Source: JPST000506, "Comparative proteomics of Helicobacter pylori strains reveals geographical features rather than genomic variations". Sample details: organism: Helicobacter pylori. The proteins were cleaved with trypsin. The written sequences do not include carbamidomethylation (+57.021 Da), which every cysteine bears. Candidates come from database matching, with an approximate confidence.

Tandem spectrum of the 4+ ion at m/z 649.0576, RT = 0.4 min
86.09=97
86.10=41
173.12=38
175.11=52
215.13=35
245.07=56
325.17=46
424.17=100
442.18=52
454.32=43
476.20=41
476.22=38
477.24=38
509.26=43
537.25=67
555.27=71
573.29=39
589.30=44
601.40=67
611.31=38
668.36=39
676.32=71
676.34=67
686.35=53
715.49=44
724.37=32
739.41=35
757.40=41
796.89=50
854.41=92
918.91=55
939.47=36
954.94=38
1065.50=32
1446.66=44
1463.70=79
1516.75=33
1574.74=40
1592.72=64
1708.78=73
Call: ETQTLIAEDELERFNQSLWDR
Match confidence: 90%
Mods: none
Formula: C112H173N31O40
Calculated monoisotopic mass: 2592.2456 Da
Error: -17.1 ppm
Explained intensity: 37%
Bond coverage: 10 of 20
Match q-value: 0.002
Measured neutral mass: 2592.201 Da
Assignments: y(3) at 476.22, b(5)-H2O at 555.27, b(5) at 573.29, y(4) at 589.30, y(9)^2 at 611.31, b(6)-H2O at 668.36, y(5) at 676.34, b(7)-H2O at 739.41, b(7) at 757.40, y(12)^2 at 796.89, y(13)^2 at 854.41, y(14)^2 at 918.91, y(8) at 1065.50, y(11) at 1463.70, y(12)-H2O at 1574.74